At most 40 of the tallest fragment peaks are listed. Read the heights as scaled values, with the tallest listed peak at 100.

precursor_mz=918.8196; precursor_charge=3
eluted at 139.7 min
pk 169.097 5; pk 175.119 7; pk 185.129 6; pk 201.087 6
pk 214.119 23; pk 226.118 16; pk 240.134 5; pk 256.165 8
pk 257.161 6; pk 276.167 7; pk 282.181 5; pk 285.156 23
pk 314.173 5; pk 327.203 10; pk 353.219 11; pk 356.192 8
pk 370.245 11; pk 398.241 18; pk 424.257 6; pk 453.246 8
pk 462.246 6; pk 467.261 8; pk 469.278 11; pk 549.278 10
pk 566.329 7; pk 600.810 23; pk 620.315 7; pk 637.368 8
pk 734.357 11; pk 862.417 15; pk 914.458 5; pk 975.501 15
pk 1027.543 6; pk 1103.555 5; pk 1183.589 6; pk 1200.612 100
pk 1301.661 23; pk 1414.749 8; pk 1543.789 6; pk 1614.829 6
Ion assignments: 175.119 [y1], 276.167 [y2], 462.246 [y3], 549.278 [y4], 620.315 [y5], 734.357 [y6], 862.417 [y7], 975.501 [y8], 1103.555 [y9], 1200.612 [y10], 600.810 [y10^2+], 1301.661 [y11], 1414.749 [y12], 1543.789 [y13], 1614.829 [y14], 214.119 [b3], 285.156 [b4], 398.241 [b5], 469.278 [b6], 914.458 [b11], 1027.543 [b12], 1183.589 [y10-NH3], 637.368 [b8-H2O], 257.161 [a4], 370.245 [a5], 185.129 [AL internal], 201.087 [AE internal], 226.118 [PQ internal], 256.165 [AAL internal], 314.173 [LAE internal], 327.203 [AAAL internal], 356.192 [LQN internal], 467.261 [PQLQ internal]
Best candidate: AAAALASVSDGILAELTPQLQNASWTR, 99%
PTMs: none; Chemical formula: C120H196N34O40; Calculated monoisotopic mass: 2753.4348 Da; Mass error: +0.8 ppm; Share of listed intensity explained: 90%; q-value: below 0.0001; Taxon: Ruegeria pomeroyi; Neutral mass: 2753.437 Da

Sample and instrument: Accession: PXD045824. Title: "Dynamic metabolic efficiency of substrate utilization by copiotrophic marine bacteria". The study covers Alteromonas macleodii and Ruegeria pomeroyi DSS-3. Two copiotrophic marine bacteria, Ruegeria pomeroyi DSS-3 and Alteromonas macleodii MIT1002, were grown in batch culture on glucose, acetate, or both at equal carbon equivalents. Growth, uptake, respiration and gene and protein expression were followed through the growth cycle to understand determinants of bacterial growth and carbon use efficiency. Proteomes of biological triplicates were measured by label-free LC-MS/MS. Conditions of this sample: strain: DSS-3; material: cells; medium: acetate. Digestion: trypsin. What were the spectra measured on? Orbitrap Fusion.